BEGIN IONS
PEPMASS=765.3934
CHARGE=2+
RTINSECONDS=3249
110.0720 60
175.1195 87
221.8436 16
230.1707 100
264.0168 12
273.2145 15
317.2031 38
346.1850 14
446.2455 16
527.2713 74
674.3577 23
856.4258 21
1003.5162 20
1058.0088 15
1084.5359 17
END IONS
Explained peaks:
- tag ion, 230.17
- y1+, 175.12
- y4+, 527.27
- imm. H, 110.07
- b1+, 317.20
- b4+, 674.36
- y7+, 856.43
- b7+, 1003.52
- y9+, 1084.54
- b2+, 446.25
Sequence: [+229.1629]-SELDTIDSQHR [99%]
Mods: a TMT 6/10/11-plex tag on the N-terminus | Formula: C60[13C]4H105N18[15N]O24 | Monoisotopic mass: 1528.7684 Da | Precursor mass error: +2.5 ppm

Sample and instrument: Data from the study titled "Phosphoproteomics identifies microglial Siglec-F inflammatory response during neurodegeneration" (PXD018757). The sample was taken from Mus musculus. Sample details: method: TMT labelled, phosphopeptide enrichment, LC-MS/MS. The digestion used trypsin. Fragment ions were generated by HCD.